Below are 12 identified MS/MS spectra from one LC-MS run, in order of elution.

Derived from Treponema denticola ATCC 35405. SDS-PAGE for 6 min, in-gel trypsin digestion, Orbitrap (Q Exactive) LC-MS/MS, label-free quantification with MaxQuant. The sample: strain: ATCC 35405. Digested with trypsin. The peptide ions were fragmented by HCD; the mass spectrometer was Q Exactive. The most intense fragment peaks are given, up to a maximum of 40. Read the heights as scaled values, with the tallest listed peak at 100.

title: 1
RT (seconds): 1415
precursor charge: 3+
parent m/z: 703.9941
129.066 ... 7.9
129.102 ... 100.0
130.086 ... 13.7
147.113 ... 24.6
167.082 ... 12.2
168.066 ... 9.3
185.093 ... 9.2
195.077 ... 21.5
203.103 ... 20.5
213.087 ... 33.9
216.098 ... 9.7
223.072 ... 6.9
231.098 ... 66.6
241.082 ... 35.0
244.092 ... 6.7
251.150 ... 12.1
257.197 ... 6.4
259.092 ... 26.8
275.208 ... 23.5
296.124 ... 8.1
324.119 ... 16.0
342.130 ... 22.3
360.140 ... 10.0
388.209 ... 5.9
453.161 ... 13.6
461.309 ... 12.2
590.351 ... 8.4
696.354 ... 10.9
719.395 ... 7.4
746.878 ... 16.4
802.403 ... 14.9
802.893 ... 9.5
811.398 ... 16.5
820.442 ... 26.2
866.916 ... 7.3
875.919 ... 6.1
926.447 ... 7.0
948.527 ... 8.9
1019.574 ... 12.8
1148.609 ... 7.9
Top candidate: EETEETNEEAKTEESVKK
ID confidence: high, 99%
Alternative assignments: n/a
Formula: C85H140N22O40 | Residues whose order the peaks leave open: N7-E8, A10-K11, S15-V16
Matched peaks: y1-H2O 129.102, a2 231.098, b2-H2O 241.082, b2 259.092, y7 820.442, y1 147.113, y2 275.208, b3-H2O 342.130, y14++ 811.398, y13++ 746.878, y1-NH3 130.086, y9 1019.574, y4 461.309, y12++ 696.354, b3 360.140, internal TN 216.098, y14-NH3++ 802.893, y5 590.351, y10 1148.609, y6 719.395, y15-H2O++ 866.916, y16++ 926.447, internal NE 244.092, y2-H2O 257.197, y15++ 875.919

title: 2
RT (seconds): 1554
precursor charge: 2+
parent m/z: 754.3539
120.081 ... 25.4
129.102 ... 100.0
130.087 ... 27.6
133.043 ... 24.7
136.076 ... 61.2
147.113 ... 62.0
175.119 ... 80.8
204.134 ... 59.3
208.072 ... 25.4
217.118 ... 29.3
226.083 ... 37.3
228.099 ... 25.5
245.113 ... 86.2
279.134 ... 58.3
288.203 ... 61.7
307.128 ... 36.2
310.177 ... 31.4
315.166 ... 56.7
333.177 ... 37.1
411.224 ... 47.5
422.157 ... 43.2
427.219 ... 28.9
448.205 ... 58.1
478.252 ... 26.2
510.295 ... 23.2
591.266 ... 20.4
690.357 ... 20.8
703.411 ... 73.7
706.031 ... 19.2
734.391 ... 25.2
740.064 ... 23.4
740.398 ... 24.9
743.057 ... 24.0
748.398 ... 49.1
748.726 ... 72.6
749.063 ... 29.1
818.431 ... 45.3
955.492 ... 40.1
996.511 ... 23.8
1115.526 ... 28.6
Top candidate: TSGFC(cam)HDGKTEIR
ID confidence: high, 99%
Alternative assignments: n/a
Formula: C62H98N20O22S | Residues whose order the peaks leave open: T1-F4, G8-E11
Matched peaks: y1 175.119, y6 703.411, y2 288.203, y7 818.431, y8 955.492, y9 1115.526, y8++ 478.252, b3-H2O 228.099, F immonium 120.081, C(cam) immonium 133.043

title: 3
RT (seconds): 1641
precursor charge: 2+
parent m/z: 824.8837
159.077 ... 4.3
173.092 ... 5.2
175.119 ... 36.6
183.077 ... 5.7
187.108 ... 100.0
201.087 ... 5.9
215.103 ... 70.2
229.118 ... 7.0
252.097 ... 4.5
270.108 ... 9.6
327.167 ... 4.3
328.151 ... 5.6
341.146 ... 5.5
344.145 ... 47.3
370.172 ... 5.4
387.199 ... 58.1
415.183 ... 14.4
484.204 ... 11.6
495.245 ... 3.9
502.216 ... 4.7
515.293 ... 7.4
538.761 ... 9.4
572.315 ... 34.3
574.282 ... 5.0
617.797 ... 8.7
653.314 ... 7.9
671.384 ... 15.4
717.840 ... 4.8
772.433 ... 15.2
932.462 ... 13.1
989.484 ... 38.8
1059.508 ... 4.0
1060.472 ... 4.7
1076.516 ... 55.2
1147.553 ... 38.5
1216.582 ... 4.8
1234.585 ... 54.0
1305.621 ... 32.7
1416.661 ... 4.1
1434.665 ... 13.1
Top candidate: DVEASASGC(cam)TVGKPDR
ID confidence: high, 99%
Alternative assignments: n/a
Formula: C65H109N21O27S | Residues whose order the peaks leave open: D1-V2, P14-D15
Matched peaks: a2 187.108, b2 215.103, y3 387.199, y10 1076.516, y12 1234.585, b3 344.145, y9 989.484, y11 1147.553, y1 175.119, y5 572.315, y13 1305.621, y6 671.384, y7 772.433, b4 415.183, y8 932.462, y14 1434.665, b5-H2O 484.204, y10++ 538.761, y12++ 617.797, y13++ 653.314, y4 515.293, internal VE 229.118, internal EA 201.087, internal EA-H2O 183.077, y3-NH3 370.172, internal EA-CO 173.092, y11++ 574.282, y14++ 717.840, y12-H2O 1216.582, b5 502.216, internal AS 159.077, y14-H2O 1416.661, y9++ 495.245

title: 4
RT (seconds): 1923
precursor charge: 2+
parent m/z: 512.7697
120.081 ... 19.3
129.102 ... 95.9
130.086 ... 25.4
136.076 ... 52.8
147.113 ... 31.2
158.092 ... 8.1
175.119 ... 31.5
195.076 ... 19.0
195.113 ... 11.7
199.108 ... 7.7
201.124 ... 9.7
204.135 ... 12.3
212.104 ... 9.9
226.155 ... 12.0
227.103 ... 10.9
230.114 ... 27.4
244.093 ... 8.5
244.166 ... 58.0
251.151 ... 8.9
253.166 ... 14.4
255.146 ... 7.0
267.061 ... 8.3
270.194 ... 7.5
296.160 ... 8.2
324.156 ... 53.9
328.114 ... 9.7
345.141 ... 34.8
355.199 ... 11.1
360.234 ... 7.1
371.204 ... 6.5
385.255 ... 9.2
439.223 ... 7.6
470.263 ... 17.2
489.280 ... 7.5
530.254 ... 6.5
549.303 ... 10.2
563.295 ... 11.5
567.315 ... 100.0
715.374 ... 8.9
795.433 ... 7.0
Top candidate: TQDIPPEPK
ID confidence: high, 99%
Alternative assignments: n/a
Formula: C45H73N11O16 | Residues whose order the peaks leave open: T1-Q2, P6-E7
Matched peaks: y5 567.315, y1-H2O 129.102, y2 244.166, internal PPE 324.156, b3 345.141, y1 147.113, b2 230.114, y1-NH3 130.086, y4 470.263, y2-H2O 226.155, internal PP 195.113, y3-H2O 355.199, internal PE 227.103, y5-H2O 549.303, b2-H2O 212.104, b3-NH3 328.114, internal QD 244.093, internal PE-CO 199.108, y7 795.433

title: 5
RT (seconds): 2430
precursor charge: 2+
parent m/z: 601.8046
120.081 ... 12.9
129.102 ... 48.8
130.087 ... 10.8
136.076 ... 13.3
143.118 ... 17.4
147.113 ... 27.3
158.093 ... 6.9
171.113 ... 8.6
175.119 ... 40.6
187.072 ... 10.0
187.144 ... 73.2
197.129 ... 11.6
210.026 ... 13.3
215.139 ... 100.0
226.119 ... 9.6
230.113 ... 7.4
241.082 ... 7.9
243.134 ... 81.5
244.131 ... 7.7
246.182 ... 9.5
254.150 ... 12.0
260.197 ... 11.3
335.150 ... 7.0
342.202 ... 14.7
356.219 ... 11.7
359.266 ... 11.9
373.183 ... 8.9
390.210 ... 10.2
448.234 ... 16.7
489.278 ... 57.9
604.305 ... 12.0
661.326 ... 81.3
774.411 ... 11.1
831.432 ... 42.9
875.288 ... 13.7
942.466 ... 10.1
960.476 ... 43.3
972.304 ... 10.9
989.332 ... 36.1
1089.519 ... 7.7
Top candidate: LEEGIGDVNTR
ID confidence: high, 99%
Alternative assignments: n/a
Formula: C49H83N15O20 | Residues whose order the peaks leave open: N9-T10
Matched peaks: a2 215.139, b2 243.134, y6 661.326, y4 489.278, y9 960.476, y8 831.432, y1 175.119, internal GI-CO 143.118, y5 604.305, y7 774.411, y3 390.210, y9-H2O 942.466, internal EG 187.072, y3-NH3 373.183, internal GI 171.113, y10 1089.519, y1-NH3 158.093

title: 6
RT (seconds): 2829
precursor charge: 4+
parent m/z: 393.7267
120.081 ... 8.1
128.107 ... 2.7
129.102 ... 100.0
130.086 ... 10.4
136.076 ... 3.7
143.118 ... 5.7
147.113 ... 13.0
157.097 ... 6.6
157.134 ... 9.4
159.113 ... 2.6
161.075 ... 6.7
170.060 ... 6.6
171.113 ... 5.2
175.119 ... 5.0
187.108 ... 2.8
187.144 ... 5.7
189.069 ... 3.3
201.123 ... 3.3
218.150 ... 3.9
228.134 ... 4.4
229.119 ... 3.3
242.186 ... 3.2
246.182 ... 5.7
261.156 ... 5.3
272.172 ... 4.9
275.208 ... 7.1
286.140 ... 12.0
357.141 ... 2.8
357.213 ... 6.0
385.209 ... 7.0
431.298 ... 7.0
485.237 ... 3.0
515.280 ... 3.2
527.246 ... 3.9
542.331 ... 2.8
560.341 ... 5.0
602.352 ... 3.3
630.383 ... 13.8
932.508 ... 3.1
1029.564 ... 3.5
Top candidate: LGMLKPSDGLEGVKK
ID confidence: high, 99%
Alternative assignments: n/a
Formula: C69H122N18O21S | Residues whose order the peaks leave open: L1-G2, M3-K5, S7-L10, G12-V13
Matched peaks: y1-H2O 129.102, y1 147.113, internal DGL 286.140, y1-NH3 130.086, y2 275.208, y4 431.298, y7-NH3++ 357.213, a2 143.118, b2 171.113, y5 560.341, b5++ 272.172, y10 1029.564, y10++ 515.280, y9 932.508, internal PSDG 357.141, y5-H2O 542.331

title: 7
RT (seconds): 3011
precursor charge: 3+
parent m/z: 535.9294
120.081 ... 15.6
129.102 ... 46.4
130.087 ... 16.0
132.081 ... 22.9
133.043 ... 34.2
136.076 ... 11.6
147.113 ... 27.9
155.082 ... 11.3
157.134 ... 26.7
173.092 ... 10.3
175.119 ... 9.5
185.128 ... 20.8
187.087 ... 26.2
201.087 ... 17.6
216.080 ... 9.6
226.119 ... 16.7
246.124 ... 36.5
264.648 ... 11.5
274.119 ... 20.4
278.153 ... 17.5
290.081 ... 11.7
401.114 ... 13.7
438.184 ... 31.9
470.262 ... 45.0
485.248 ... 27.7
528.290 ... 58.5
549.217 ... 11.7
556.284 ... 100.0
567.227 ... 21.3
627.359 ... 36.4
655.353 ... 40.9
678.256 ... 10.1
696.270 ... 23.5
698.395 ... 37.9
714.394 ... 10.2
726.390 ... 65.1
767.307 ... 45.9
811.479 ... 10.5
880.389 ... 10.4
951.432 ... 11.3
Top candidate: VRDNAVALAEEC(cam)MK
ID confidence: high, 99%
Alternative assignments: n/a
Formula: C65H112N20O23S2 | Residues whose order the peaks leave open: V1-N4
Matched peaks: b5 556.284, b7 726.390, a5 528.290, y1-H2O 129.102, y6 767.307, b6 655.353, a7 698.395, a6 627.359, C(cam) immonium 133.043, y3 438.184, y1 147.113, b4 485.248, internal AL-CO 157.134, y5 696.270, y4 567.227, internal AL 185.128, internal AE 201.087, y2 278.153, y1-NH3 130.087, b2-NH3++ 120.081, internal EC(cam) 290.081, y4-H2O 549.217, y8 951.432, y7 880.389, internal AE-CO 173.092, y5-H2O 678.256

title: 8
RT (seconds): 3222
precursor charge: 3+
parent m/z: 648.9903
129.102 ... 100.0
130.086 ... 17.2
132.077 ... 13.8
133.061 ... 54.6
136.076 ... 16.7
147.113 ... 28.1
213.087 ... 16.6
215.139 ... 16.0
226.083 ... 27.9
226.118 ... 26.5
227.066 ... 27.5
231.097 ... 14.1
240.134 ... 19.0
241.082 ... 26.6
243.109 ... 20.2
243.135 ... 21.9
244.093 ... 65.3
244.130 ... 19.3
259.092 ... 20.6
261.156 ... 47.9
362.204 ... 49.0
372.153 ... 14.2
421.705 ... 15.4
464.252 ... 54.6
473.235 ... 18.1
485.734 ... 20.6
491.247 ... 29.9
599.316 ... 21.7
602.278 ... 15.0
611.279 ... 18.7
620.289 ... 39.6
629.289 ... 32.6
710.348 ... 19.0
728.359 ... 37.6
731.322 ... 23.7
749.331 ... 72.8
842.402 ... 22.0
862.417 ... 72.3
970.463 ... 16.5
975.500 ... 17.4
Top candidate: DQQKEVNQLIEEETNK
ID confidence: high, 99%
Alternative assignments: n/a
Formula: C80H133N23O33 | Residues whose order the peaks leave open: D1-Q2, K4-E5
Matched peaks: y1-H2O 129.102, y6 749.331, y7 862.417, b2 244.093, y3 362.204, y2 261.156, y5 620.289, b6 728.359, b5 629.289, y4 491.247, y1 147.113, b2-H2O 226.083, b2-NH3 227.066, internal EE-H2O 241.082, y6-H2O 731.322, b7 842.402, internal IE 243.135, internal EE 259.092, b8++ 485.734, internal NQ 243.109, y2-NH3 244.130, b6-H2O 710.348, b5-H2O 611.279, y4-H2O 473.235, y8 975.500, y1-NH3 130.086, internal ET-H2O 213.087, b8 970.463, internal IE-CO 215.139, b7++ 421.705, y5-H2O 602.278, b3 372.153, internal ET 231.097

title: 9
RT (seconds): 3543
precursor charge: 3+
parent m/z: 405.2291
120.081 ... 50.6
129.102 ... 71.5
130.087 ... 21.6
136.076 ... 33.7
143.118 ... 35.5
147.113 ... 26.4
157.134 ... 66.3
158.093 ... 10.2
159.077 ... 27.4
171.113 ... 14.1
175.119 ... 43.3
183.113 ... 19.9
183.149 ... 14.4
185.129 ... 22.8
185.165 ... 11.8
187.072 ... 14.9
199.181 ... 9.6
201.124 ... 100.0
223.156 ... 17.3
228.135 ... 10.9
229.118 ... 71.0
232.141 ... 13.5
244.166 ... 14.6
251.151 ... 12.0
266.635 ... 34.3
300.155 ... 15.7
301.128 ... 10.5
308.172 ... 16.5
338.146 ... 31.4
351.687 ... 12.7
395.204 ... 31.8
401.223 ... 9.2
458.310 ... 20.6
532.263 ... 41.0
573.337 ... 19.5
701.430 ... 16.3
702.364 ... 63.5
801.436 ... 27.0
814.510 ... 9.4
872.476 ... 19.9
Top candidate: IDLAVGIHYGR
ID confidence: high, 99%
Alternative assignments: n/a
Formula: C55H88N16O15 | Residues whose order the peaks leave open: I1-D2, G6-I7
Matched peaks: a2 201.124, b2 229.118, internal LA-CO 157.134, y6 702.364, y1 175.119, y4 532.263, internal AV-CO 143.118, y4++ 266.635, Y immonium 136.076, y3 395.204, y7 801.436, internal LA 185.129, y8 872.476, internal IH-CO 223.156, internal GIH 308.172, internal DLA 300.155, internal AV 171.113, y2 232.141, y6++ 351.687, internal IH 251.151, internal AVG 228.135, internal HY 301.128, y1-NH3 158.093, y7++ 401.223

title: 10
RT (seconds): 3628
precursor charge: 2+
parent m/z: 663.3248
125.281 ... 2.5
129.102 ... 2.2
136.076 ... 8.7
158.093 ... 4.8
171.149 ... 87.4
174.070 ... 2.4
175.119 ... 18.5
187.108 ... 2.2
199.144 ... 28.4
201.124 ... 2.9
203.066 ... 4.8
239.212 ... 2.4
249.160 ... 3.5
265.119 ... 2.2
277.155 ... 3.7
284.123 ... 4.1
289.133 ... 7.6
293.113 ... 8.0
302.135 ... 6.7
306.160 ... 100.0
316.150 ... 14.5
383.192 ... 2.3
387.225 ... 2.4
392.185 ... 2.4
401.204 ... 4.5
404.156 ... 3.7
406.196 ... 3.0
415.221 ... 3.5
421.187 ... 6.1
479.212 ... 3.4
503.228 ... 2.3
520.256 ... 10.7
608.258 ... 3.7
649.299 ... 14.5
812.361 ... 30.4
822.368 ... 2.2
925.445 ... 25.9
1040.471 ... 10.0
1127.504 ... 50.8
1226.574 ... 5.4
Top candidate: VVSDLYEVDMR
ID confidence: high, 99%
Alternative assignments: n/a
Formula: C57H92N14O20S | Residues whose order the peaks leave open: none
Matched peaks: y2 306.160, a2 171.149, y9 1127.504, y6 812.361, b2 199.144, y7 925.445, y1 175.119, y5-H2O++ 316.150, y5 649.299, y4 520.256, y8 1040.471, Y immonium 136.076, internal YE 293.113, y2-NH3 289.133, internal VSD 302.135, y3 421.187, y10 1226.574, internal SD 203.066, y1-NH3 158.093, b4 401.204, internal VSD-H2O 284.123, internal LY 277.155, y3-NH3 404.156, internal VSDL 415.221, internal LY-CO 249.160, internal SDLY 479.212, internal LYE 406.196, internal DLY 392.185, y4-NH3 503.228, b4-H2O 383.192, internal VS 187.108, internal YE-CO 265.119

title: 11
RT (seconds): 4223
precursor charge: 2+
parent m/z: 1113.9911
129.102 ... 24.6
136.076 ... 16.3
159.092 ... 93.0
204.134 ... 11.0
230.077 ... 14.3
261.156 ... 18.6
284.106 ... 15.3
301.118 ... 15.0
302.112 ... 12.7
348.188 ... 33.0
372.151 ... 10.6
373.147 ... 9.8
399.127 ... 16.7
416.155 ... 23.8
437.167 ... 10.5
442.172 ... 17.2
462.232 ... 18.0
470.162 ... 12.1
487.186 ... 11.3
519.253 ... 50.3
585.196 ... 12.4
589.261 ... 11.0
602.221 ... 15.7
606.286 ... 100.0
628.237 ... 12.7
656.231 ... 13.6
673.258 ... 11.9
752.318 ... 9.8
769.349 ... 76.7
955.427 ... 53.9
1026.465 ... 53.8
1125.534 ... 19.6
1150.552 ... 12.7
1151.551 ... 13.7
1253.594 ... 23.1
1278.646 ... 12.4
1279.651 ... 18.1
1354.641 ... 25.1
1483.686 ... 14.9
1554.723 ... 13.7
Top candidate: ADWNDAAETGAVAWYSGNSGGK
ID confidence: high, 99%
Alternative assignments: n/a
Formula: C96H135N27O35 | Residues whose order the peaks leave open: A1-W3, N4-D5, G10-A11, G21-K22
Matched peaks: y7 606.286, W immonium 159.092, y8 769.349, y9 955.427, y10 1026.465, y6 519.253, y4 348.188, y14 1354.641, y1-H2O 129.102, internal DWN 416.155, y13 1253.594, y11 1125.534, y3 261.156, y5 462.232, Y immonium 136.076, b5 602.221, y15 1483.686, internal ND 230.077, y16 1554.723, b6-NH3 656.231, internal DW 302.112, b5-NH3 585.196, b6 673.258, y7-NH3 589.261, y2 204.134, internal NDAA 372.151, y8-NH3 752.318, b3 373.147

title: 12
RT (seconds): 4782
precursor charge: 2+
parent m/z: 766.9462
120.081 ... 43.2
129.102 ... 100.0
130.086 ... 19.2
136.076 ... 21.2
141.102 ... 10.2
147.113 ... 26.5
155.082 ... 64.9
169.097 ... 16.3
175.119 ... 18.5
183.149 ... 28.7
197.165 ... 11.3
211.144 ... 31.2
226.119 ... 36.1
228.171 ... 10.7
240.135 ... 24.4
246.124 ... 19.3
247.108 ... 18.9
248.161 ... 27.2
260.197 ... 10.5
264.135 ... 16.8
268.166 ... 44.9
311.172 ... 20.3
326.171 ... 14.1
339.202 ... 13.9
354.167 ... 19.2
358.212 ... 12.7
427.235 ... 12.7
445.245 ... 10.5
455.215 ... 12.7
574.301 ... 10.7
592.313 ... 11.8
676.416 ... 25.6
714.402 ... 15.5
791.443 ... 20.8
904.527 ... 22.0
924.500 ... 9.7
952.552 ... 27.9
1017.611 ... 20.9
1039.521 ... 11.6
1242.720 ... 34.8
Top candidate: (pyro)-QEIVKPLFSFITK
ID confidence: fairly high, 90%
Alternative assignments: n/a
Formula: C75H117N15O19 | Residues whose order the peaks leave open: Q1-I3, V4-K5, P6-I11
Matched peaks: y1-H2O 129.102, F immonium 120.081, y8 952.552, y2 248.161, y1 147.113, y1-NH3 130.086, b3 354.167, a3 326.171